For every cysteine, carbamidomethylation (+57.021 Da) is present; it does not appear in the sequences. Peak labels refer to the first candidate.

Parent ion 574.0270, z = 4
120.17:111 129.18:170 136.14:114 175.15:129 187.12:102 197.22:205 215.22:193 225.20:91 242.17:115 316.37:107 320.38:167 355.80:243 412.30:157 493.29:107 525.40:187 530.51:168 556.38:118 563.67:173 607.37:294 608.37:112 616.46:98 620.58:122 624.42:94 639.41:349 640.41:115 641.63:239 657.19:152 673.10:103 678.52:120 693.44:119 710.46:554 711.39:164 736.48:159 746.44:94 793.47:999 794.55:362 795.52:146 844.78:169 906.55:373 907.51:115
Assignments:
y1 +R	175.15
y6^2	316.37
y7 +D	746.44
y11^2	616.46
y12^2 +L	673.10
y14^3 +DE	530.51
y15^2 +V	844.78
y17^3 +SM(ox)	641.63
b2-H2O	225.20
a2	215.22
Assignment: ELESM(ox)VDELKEDIDAEKGAR
Posterior probability: 0.90
Modifications: oxidation on M5
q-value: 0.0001
Protein match: Uncharacterized protein (A0A913XA20)
Location: 1111-1130
Measured neutral mass: 2292.079 Da
Stretches of unproven order: E1-E3, S4-M5, D7-E8, K10-I13, A15-A19

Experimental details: In terms of species, the sample is from Exaiptasia diaphana. Sample conditions: material: host tissue fraction (symbionts removed). Digestion: trypsin. Peptides were fragmented with HCD and the spectra were recorded on Orbitrap Fusion Lumos. Fragment tolerance: 0.5 m/z.